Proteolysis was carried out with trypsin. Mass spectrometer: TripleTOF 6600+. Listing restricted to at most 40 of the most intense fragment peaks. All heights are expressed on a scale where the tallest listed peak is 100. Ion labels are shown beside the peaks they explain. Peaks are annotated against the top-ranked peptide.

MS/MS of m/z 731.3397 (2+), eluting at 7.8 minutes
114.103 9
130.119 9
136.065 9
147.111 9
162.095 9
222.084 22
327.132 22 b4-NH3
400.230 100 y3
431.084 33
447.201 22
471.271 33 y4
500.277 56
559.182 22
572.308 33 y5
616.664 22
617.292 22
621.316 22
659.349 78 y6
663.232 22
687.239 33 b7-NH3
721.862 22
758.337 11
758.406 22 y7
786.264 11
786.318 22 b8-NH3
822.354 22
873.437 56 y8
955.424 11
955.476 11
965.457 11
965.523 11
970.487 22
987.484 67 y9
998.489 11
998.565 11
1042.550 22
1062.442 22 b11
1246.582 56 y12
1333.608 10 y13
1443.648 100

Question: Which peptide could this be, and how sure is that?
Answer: QSGAMNDVSTAPQR
Confidence: very high, 99%

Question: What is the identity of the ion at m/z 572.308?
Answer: The ion at m/z 572.308 is y5, corresponding to the last 5 residues (TAPQR), charge 1+.

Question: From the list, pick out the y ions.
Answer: y3, y4, y5, y6, y7, y8, y9, y12 and y13.